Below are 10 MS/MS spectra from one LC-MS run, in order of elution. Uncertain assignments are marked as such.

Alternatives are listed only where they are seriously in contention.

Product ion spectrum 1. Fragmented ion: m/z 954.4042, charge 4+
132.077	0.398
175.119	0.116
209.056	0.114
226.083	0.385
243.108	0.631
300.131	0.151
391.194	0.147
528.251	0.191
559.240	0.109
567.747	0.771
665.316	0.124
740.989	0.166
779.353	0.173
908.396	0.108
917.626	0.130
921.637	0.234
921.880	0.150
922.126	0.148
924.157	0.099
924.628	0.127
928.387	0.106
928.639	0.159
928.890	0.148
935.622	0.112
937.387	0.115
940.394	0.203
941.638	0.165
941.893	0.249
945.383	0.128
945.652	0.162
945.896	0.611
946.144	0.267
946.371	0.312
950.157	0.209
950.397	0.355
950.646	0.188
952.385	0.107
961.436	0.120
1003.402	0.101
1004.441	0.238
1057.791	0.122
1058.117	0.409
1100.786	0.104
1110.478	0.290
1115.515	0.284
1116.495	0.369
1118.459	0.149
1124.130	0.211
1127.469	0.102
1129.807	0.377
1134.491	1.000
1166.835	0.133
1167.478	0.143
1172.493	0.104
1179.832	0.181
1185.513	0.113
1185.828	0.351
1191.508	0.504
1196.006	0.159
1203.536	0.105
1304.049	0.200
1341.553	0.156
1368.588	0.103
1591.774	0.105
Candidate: NQGQSEGNQHQSEGNPDKSEESQGQPEENHHSER
Confidence: near certain, 99%
Also possible: none
Modified residues: none
Fragment assignments: 175.119 y1 | 226.083 b2-17 | 243.108 b2 | 300.131 b3 | 391.194 y3 | 528.251 y4 | 559.240 y9-17^2+ | 567.747 y9^2+ | 665.316 y5 | 779.353 y6 | 908.396 y7 | 940.394 y16^2+ | 1004.441 y17^2+ | 1057.791 y28^3+ | 1058.117 y28^3+ 13C | 1100.786 y29^3+ | 1110.478 y19^2+ | 1129.807 y30^3+ | 1134.491 y9 | 1172.493 y31^3+ | 1191.508 y32^3+ | 1196.006 y21^2+ | 1304.049 y23^2+

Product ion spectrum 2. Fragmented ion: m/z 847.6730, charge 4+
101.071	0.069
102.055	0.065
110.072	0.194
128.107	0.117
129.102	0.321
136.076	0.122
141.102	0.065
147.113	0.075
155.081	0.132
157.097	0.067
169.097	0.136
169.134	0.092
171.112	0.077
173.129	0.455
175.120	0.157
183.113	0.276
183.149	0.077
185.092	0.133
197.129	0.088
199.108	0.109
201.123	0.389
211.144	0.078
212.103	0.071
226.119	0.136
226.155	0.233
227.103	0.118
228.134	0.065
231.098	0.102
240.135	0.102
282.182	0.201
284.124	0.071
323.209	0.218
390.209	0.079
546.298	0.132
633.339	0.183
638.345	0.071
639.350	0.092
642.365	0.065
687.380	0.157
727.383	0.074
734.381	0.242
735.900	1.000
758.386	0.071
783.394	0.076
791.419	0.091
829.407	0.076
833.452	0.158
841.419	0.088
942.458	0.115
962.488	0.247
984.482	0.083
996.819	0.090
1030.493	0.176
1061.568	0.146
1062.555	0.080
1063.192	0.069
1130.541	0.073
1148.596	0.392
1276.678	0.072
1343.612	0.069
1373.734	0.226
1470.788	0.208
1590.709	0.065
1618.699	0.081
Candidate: VTVTSSPIRGAGDGMETEEPPKSVEVTSGVQSR
Confidence: very likely, 90%
Also possible: none
Modified residues: none
Fragment assignments: 101.071 Q immonium | 102.055 E immonium | 129.102 int GV-28 | 157.097 int GV | 173.129 a2 | 175.120 y1 | 183.113 b2-18 | 183.149 int PI-28 | 185.092 int SP | 199.108 int EP-28 | 201.123 b2 | 211.144 int PI | 226.155 int PK | 227.103 int EP | 228.134 int VQ | 231.098 int ET | 282.182 b3-18 | 323.209 int PPK | 390.209 y3 | 546.298 y5 | 633.339 y6 | 687.380 y13^2+ | 727.383 y14-17^2+ | 734.381 y7 | 735.900 y14^2+ | 791.419 y15-18^2+ | 833.452 y8 | 962.488 y9 | 1061.568 y10 | 1063.192 y31^3+ | 1148.596 y11 | 1276.678 y12 | 1373.734 y13 | 1470.788 y14

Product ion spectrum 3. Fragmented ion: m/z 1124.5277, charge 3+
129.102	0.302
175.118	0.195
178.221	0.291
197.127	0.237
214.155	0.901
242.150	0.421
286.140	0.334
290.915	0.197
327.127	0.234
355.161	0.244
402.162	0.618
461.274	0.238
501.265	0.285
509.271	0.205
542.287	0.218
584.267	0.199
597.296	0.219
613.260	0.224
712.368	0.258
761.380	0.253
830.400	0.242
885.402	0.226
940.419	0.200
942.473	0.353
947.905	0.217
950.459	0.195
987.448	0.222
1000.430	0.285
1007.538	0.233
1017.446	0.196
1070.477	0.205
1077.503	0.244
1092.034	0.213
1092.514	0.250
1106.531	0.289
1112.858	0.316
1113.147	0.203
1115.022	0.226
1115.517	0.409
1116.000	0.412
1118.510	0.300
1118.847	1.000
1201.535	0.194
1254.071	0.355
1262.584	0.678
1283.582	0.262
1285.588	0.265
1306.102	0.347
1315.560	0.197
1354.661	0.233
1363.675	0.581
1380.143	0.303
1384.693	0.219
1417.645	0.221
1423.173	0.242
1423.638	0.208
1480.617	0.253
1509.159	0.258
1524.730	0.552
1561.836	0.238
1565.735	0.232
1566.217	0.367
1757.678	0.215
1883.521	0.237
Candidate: QILGDSFSPGSEGNASGKDPNEEITENHNSLK
Confidence: very likely, 90%
Also possible: none
Modified residues: none
Fragment assignments: 129.102 y1-18 | 214.155 a2 | 242.150 b2 | 286.140 int LGD | 461.274 y4 | 509.271 b5-18 | 597.296 b6-17 | 712.368 y6 | 761.380 b7 | 830.400 b8-18 | 942.473 y8 | 1077.503 y20^2+ | 1118.510 p-18^3+ | 1118.847 p-17^3+ | 1201.535 b12-17 | 1254.071 y24-17^2+ | 1262.584 y24^2+ | 1306.102 y25^2+ | 1423.173 y27^2+ | 1509.159 y29^2+ | 1524.730 y13 | 1565.735 y30^2+

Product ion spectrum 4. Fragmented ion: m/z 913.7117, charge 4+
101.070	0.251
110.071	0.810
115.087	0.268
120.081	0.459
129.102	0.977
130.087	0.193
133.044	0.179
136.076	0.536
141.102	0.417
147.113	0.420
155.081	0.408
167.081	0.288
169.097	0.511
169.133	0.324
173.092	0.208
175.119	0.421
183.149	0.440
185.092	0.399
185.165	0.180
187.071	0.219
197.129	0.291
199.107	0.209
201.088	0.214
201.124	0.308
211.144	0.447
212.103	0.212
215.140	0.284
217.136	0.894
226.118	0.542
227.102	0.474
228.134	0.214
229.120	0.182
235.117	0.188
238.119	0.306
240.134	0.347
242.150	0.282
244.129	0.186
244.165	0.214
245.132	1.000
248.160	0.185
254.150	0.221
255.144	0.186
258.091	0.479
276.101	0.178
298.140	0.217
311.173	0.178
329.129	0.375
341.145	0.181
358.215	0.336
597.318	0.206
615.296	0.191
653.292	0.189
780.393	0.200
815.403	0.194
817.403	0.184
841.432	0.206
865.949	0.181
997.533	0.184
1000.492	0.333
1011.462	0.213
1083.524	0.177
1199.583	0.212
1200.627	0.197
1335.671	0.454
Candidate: MLLQPAPC(cam)APSAGFPRPLAAPGAMHGSQKDTTFTK
Confidence: toss-up, 60%
Also possible: none
Fragment assignments: 101.070 Q immonium | 110.071 H immonium | 120.081 F immonium | 129.102 y1-18 | 130.087 y1-17 | 133.044 C(cam) immonium | 147.113 y1 | 217.136 a2 | 226.118 int APG | 240.134 int AAP | 245.132 b2 | 248.160 y2 | 329.129 int APC(cam) | 358.215 b3 | 597.318 y5 | 1335.671 y26^2+

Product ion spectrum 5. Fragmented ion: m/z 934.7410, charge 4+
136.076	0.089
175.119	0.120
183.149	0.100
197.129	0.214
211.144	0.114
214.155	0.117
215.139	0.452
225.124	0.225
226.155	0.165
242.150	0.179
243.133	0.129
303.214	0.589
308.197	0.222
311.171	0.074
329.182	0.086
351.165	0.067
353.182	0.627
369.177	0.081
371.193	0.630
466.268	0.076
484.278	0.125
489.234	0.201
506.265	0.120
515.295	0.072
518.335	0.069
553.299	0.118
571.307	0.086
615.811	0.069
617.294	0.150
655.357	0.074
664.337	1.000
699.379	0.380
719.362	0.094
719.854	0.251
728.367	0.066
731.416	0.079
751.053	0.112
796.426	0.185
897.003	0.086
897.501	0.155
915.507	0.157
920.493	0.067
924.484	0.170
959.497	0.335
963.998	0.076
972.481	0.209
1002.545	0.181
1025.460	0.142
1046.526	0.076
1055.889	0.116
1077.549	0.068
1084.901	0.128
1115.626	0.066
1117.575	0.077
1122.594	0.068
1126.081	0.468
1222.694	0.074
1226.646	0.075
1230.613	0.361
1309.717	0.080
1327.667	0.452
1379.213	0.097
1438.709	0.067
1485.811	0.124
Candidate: EIQISPSPKPHASLPPLPLYDQPPSSPYPSPDKR
Confidence: very likely, 90%
Also possible: none
Modified residues: none
Fragment assignments: 136.076 Y immonium | 175.119 y1 | 183.149 int LP-28 | 211.144 int LP | 214.155 int IQ-28 | 215.139 a2 | 225.124 b2-18 | 226.155 int PK | 242.150 int IQ | 243.133 b2 | 303.214 y2 | 308.197 int LPP | 311.171 int QIS-18 | 329.182 int QIS | 353.182 b3-18 | 369.177 int SPSP | 371.193 b3 | 466.268 b4-18 | 484.278 b4 | 489.234 int PLYD | 515.295 y4 | 518.335 int PPLPL | 553.299 b5-18 | 571.307 b5 | 615.811 y11^2+ | 617.294 int PLYDQ | 664.337 y12^2+ | 699.379 y6 | 719.362 y13-18^2+ | 719.854 y13-17^2+ | 728.367 y13^2+ | 751.053 y20^3+ | 897.003 b17^2+ | 897.501 b17^2+ 13C | 959.497 y8 | 972.481 y17^2+ | 1046.526 y9 | 1055.889 y29^3+ | 1077.549 y19^2+ | 1084.901 y30^3+ | 1122.594 y31^3+ | 1126.081 y20^2+ | 1230.613 y11 | 1327.667 y12 | 1438.709 y13-17 | 1485.811 b14

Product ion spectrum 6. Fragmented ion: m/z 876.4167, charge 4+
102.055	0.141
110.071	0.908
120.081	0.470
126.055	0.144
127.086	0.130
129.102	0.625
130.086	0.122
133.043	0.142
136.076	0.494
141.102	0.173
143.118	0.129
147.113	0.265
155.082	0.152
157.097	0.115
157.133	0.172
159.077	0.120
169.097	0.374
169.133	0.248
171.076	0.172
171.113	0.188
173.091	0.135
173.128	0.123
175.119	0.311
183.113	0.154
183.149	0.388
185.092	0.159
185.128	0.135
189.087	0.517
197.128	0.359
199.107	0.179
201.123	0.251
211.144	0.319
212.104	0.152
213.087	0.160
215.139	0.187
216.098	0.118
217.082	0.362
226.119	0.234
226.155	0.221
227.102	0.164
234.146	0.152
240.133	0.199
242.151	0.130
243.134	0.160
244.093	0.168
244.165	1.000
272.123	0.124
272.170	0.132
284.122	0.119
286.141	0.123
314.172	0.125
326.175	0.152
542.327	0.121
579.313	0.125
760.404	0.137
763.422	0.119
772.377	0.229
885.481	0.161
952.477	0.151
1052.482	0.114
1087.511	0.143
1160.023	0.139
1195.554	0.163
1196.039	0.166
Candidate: SEDDTASGEHEVQIEGVHVGLEAVELDDGAAVPK
Confidence: toss-up, 60%
Also possible: none
Fragment assignments: 102.055 E immonium | 110.071 H immonium | 129.102 y1-18 | 130.086 y1-17 | 147.113 y1 | 189.087 a2 | 216.098 int ASG | 217.082 b2 | 226.155 y2-18 | 242.151 int AAV | 244.093 int DGA | 244.165 y2 | 286.141 int EGV | 314.172 int LEA | 542.327 y6 | 772.377 y8 | 885.481 y9 | 1160.023 b22^2+ | 1195.554 b23^2+

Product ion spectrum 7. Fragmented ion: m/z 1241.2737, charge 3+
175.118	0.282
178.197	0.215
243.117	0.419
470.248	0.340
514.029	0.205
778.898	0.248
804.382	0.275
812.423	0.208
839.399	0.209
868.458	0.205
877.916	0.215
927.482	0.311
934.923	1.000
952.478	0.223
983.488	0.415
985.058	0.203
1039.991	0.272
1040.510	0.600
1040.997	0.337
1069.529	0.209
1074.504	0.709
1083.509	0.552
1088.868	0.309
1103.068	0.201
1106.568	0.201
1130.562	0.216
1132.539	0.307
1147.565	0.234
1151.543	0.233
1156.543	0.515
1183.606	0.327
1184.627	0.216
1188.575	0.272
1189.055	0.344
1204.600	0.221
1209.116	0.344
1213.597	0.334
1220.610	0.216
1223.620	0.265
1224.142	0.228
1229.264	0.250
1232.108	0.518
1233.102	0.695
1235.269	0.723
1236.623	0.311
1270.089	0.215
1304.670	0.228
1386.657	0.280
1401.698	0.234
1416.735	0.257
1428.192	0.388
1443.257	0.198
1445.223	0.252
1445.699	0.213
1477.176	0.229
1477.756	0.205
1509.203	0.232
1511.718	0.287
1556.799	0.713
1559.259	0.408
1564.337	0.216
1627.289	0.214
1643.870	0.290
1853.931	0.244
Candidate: ALASDFPHISAC(cam)AHEFNPLSPLYSLDVLADASHR
Confidence: very likely, 90%
Also possible: none
Modified residues: carbamidomethylation on C12
Fragment assignments: 175.118 y1 | 470.248 y4 | 778.898 y14^2+ | 804.382 b15^2+ | 839.399 b8 | 868.458 y8 | 877.916 b16^2+ | 927.482 y17^2+ | 934.923 b17^2+ | 952.478 b9 | 983.488 y9 | 1039.991 b19^2+ | 1074.504 b20-18^2+ | 1083.509 b20^2+ | 1183.606 y11 | 1188.575 b22^2+ | 1235.269 p-18^3+ | 1270.089 b23^2+ | 1556.799 y14 | 1559.259 y28^2+ | 1643.870 y15

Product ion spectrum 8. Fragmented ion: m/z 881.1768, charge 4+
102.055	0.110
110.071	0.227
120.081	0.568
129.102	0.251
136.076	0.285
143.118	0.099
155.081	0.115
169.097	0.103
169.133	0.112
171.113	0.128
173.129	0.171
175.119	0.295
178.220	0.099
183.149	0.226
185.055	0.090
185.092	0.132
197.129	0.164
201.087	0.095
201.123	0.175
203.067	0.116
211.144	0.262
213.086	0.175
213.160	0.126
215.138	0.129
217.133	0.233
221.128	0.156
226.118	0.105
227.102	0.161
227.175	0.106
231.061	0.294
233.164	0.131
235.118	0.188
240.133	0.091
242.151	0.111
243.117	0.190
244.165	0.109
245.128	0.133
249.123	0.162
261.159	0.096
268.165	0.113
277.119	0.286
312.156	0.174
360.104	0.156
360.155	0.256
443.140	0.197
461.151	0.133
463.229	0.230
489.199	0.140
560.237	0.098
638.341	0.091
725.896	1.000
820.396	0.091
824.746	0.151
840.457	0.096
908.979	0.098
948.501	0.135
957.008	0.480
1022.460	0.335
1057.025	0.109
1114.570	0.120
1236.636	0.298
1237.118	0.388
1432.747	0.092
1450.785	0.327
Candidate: DDETFEISIPFDEAPHLDPQIFYSLSPSRR
Confidence: very likely, 90%
Also possible: none
Modified residues: none
Fragment assignments: 102.055 E immonium | 110.071 H immonium | 120.081 F immonium | 136.076 Y immonium | 169.097 int AP | 173.129 int IS-28 | 175.119 y1 | 183.149 int IP-28 | 185.092 int SP | 201.087 int EA | 201.123 int IS | 203.067 a2 | 211.144 int IP | 213.086 int DP | 217.133 int PF-28 | 221.128 int TF-28 | 226.118 int PQ | 231.061 b2 | 233.164 int IF-28 | 235.118 int PH | 242.151 int QI | 245.128 int PF | 249.123 int TF | 261.159 int IF | 277.119 int FE | 360.104 b3 | 360.155 int PFD | 443.140 b4-18 | 461.151 b4 | 463.229 int PHLD | 489.199 int PFDE | 560.237 int PFDEA | 638.341 y16^3+ | 725.896 y12^2+ | 824.746 y21^3+ | 948.501 y8-17 | 957.008 y16^2+ | 1114.570 y19^2+ | 1236.636 y21^2+ | 1450.785 y12

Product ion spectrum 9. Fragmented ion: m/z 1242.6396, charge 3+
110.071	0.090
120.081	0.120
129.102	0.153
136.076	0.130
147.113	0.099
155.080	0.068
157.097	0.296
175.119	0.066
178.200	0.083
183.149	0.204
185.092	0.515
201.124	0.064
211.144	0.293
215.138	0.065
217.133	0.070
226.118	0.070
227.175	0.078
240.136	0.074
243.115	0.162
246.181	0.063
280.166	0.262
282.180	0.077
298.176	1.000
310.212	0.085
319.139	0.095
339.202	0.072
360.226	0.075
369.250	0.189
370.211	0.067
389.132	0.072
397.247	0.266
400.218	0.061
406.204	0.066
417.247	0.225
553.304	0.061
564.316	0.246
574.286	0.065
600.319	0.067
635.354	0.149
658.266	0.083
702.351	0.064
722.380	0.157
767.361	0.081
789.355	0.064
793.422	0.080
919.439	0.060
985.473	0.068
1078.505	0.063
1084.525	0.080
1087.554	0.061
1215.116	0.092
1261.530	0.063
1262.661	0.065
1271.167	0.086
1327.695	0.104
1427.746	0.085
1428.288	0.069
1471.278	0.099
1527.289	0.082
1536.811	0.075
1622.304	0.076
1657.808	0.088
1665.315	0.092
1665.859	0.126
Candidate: SPLVSGDESSLLLNAASTVARPVFTEYQASAFGNVK
Confidence: very likely, 90%
Also possible: none
Modified residues: none
Fragment assignments: 120.081 F immonium | 129.102 y1-18 | 136.076 Y immonium | 147.113 y1 | 157.097 a2 | 183.149 int PL-28 | 185.092 b2 | 201.124 int SL | 211.144 int PL | 227.175 int LL | 246.181 y2 | 280.166 b3-18 | 298.176 b3 | 310.212 int PLV | 319.139 int FGN | 360.226 y3 | 369.250 a4 | 370.211 int LNAA | 389.132 int SGDE | 397.247 b4 | 400.218 y4-17 | 417.247 y4 | 564.316 y5 | 574.286 int PVFTE | 635.354 y6 | 722.380 y7 | 767.361 b8-18 | 793.422 y8 | 1084.525 y10 | 1262.661 y24-17^2+ | 1271.167 y24^2+ | 1327.695 y25^2+ | 1427.746 y27^2+ | 1471.278 y28^2+ | 1527.289 y29-17^2+ | 1536.811 b16-18 | 1657.808 y15 | 1665.315 y32^2+

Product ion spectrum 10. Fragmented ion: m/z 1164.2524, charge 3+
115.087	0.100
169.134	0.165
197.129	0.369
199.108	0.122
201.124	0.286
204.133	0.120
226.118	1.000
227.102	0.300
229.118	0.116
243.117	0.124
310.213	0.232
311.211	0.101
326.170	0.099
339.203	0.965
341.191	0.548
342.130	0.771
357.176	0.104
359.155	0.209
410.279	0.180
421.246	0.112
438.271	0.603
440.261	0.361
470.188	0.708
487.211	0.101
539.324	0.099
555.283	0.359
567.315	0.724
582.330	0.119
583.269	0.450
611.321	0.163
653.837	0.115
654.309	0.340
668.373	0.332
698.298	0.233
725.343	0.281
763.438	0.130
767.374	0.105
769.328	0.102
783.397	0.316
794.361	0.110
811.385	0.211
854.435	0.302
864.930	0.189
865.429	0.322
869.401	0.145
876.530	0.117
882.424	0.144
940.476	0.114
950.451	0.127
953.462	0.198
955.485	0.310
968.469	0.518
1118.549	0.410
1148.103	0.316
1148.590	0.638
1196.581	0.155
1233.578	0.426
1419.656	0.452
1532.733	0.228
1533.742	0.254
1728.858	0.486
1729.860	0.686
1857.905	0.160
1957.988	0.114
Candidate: DLPEDQLAASGVPQLVEPVLWDYTADLDVHGK
Confidence: near certain, 99%
Also possible: none
Modified residues: none
Fragment assignments: 201.124 a2 | 204.133 y2 | 229.118 b2 | 310.213 int PVL | 326.170 b3 | 339.203 int PQL | 341.191 y3 | 342.130 int PED | 357.176 int DQL | 438.271 int VPQL | 440.261 y4 | 470.188 int PEDQ | 555.283 y5 | 567.315 int PQLVE | 583.269 int PEDQL | 611.321 int PVLWD | 654.309 int PEDQLA | 668.373 y6 | 698.298 b6 | 783.397 y7 | 794.361 b7-17 | 811.385 b7 | 854.435 y8 | 864.930 y15^2+ | 865.429 y15^2+ 13C | 882.424 b8 | 953.462 b9 | 955.485 y9 | 1118.549 y10 | 1148.103 y20^2+ | 1196.581 b12 | 1233.578 y11 | 1419.656 y12 | 1532.733 y13 | 1533.742 y13 13C | 1728.858 y15 | 1729.860 y15 13C | 1857.905 y16

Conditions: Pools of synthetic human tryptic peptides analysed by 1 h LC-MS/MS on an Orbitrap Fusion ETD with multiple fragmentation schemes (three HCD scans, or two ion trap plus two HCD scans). Experimental condition: run type: standard. Ions fragmented via HCD. No biological sample was used; the peptides were synthesised.